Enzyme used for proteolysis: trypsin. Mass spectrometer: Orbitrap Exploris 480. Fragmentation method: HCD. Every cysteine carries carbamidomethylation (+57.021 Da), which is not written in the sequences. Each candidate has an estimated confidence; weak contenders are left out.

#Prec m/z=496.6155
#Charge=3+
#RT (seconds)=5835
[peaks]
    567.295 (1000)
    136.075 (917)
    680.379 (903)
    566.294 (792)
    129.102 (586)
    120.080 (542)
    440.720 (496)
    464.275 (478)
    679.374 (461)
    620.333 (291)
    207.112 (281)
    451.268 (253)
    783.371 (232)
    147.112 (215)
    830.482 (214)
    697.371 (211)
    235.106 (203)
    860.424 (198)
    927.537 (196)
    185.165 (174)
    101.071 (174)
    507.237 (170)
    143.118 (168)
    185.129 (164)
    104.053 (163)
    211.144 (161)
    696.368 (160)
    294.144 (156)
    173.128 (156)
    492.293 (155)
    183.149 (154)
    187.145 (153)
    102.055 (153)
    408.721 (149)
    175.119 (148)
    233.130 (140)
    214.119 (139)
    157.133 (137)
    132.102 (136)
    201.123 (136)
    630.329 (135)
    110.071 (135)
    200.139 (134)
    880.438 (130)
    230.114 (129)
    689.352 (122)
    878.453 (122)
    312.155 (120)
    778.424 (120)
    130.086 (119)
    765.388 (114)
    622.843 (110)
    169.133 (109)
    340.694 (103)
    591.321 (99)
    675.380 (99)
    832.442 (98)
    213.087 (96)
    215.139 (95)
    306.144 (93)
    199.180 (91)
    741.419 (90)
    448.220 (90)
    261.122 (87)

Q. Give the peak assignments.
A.
175.12 y1 +R
492.29 y4 +AFV
830.48 y7 +PLQ
927.54 y8 +P
464.28 y8^2
235.11 b2 +AY
306.14 b3 +A
448.22 b5 +AA
207.11 a2
214.12 int AAA
101.07 imm. Q
120.08 imm. F
136.08 imm. Y

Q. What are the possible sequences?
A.
1) AYAAAIPPLQAFVR | almost certain, 99%

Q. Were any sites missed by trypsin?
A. Missed sites: 0.

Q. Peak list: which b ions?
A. b2, b3 and b5.

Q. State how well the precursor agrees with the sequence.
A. The expected m/z is 496.6172, making the error -3.3 ppm.